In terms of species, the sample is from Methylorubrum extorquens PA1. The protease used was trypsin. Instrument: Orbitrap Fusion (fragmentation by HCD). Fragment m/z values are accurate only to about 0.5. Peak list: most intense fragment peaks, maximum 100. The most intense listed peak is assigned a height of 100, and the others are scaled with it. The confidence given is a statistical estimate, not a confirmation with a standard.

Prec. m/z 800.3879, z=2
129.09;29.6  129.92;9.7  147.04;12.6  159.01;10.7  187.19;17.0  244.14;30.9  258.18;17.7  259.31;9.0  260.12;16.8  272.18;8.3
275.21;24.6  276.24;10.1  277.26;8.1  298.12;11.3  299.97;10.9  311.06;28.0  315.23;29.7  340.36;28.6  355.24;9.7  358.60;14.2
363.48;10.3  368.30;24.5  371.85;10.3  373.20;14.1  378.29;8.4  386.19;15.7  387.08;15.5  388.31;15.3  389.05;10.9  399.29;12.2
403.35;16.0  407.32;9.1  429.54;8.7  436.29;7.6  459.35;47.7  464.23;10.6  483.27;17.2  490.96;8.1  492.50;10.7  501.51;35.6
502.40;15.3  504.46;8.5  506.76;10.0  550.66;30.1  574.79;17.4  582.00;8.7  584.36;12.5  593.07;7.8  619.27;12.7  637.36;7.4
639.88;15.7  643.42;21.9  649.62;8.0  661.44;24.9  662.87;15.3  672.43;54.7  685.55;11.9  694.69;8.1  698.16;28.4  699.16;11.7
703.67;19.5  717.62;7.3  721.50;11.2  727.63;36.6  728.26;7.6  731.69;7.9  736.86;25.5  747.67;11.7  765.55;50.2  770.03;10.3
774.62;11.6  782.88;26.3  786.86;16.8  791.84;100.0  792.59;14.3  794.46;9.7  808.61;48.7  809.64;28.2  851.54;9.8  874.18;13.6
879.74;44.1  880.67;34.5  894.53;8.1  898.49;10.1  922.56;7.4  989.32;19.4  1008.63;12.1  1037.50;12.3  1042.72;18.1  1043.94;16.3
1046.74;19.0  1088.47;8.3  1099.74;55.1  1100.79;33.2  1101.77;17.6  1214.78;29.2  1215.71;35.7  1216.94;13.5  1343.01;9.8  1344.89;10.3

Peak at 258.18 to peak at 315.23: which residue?
Observed difference: 57.05. Matching residue: glycine (G). Residue mass: 57.02.

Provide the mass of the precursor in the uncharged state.
Subtract 1.00728 from the m/z and multiply the result by 2: 1598.761 Da.

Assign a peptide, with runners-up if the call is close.
1) AGEGADGYAFSDALKK [0.99]

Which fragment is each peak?
129.09	b2
147.04	y1
258.18	b3
275.21	y2
315.23	b4
368.30	b5-18
386.19	b5
459.35	y4
483.27	b6-18
501.51	b6
502.40	b6 M+1
550.66	y10^2+
643.42	y12^2+ or y6-18
661.44	y6
721.50	b8
727.63	b15^2+ or y14-18^2+
791.84	p-18^2+
808.61	y7
809.64	y7 M+1
879.74	y8
922.56	b10-17
1042.72	y9
1099.74	y10
1100.79	y10 M+1
1214.78	y11

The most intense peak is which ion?
The peak at m/z 791.84 is assigned to p-18^2+, which represents the whole peptide after loss of water.

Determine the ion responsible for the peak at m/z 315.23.
Ion: b4. m/z: 315.23. Corresponds to the first 4 residues (AGEG), charge 1+.

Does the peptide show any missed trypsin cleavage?
1, C-terminal to K15.

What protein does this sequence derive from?
C-type cytochrome (cycA, A0A1S1P5L5), residues 57 to 72; number of other genes with the same peptide: 1.